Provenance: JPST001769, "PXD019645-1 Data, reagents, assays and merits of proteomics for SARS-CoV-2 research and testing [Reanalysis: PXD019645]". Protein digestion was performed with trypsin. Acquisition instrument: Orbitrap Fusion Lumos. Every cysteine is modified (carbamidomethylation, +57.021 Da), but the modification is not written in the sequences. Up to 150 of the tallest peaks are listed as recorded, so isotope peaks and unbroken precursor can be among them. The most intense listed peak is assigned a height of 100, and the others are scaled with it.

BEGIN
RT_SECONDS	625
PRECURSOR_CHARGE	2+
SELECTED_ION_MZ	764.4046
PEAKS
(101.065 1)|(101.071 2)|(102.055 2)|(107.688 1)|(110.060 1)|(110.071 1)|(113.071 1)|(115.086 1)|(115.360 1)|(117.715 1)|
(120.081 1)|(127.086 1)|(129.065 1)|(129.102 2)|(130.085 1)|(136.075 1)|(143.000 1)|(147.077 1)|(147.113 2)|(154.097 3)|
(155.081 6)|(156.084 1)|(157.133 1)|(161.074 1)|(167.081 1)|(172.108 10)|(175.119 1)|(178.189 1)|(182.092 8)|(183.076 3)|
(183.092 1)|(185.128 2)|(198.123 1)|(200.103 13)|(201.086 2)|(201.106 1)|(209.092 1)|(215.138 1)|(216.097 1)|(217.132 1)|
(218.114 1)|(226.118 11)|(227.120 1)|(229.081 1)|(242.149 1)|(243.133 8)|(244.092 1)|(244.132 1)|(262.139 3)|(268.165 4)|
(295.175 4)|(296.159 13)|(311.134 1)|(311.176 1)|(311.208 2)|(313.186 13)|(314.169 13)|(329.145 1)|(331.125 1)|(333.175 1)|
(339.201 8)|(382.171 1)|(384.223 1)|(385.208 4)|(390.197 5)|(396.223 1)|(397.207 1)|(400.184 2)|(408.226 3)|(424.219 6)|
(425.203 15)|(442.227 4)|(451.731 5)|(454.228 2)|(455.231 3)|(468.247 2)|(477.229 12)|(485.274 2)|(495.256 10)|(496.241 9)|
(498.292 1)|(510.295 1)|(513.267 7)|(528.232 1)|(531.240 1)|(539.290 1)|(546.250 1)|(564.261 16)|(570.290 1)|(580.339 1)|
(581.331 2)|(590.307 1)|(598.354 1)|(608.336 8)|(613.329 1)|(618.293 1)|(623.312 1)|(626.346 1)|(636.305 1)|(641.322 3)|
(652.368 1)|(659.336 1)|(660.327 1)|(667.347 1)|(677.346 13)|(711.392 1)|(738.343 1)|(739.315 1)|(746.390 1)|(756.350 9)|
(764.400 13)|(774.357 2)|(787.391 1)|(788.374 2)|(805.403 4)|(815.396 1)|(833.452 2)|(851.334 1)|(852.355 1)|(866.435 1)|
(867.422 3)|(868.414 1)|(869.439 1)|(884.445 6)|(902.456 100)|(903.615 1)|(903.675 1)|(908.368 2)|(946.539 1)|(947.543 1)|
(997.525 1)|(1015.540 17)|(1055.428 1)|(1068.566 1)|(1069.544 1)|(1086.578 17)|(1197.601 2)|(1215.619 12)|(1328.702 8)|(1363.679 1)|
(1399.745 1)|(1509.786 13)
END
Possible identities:
1. QALEALPQLSSGADK (99%)
Elemental formula: C65H110N18O24
Calculated monoisotopic mass: 1526.7940 Da
Error: +0.4 ppm
Matched intensity: 82%
Backbone bonds with an ion: 14 of 14
Residues the ladder does not order: none
Assigned peaks:
ion	m/z
y1	147.11
y2	262.14
y3	333.18
y4	390.20
y5	477.23
y6	564.26
y7	677.35
y8	805.40
y9	902.46
y9 2+	451.73
y10	1015.54
y11	1086.58
y12	1215.62
y13	1328.70
y14	1399.75
b2	200.10
b3	313.19
b4	442.23
b5	513.27
b6	626.35
y1-H2O	129.10
y1-NH3	130.09
y6-H2O	546.25
y7-H2O	659.34
y8-H2O	787.39
y8-NH3	788.37
y9-H2O	884.45
y10-H2O	997.53
y11-H2O	1068.57
y11-NH3	1069.54
y12-H2O	1197.60
b2-H2O	182.09
b2-NH3	183.08
b3-H2O	295.18
b3-NH3	296.16
b4-H2O	424.22
b4-NH3	425.20
b5-H2O	495.26
b5-NH3	496.24
b6-H2O	608.34
b8-H2O	833.45
b9-H2O	946.54
b14-H2O	1363.68
a1	101.07
a2	172.11
a5	485.27
a6	598.35
p 2+	764.40
GA internal	129.07
AL-CO internal	157.13
AL internal	185.13
PQ-CO internal	198.12
EA internal	201.09
LE-CO internal	215.14
SGA internal	216.10
PQ internal	226.12
QL internal	242.15
LE internal	243.13
GAD internal	244.09
ALE internal	314.17
SGAD internal	331.13
LPQ internal	339.20
ALEA internal	385.21
PQLSSG internal	570.29
E immonium	102.06
b2 M+1	201.11
PQ internal M+1	227.12
b9-H2O M+1	947.54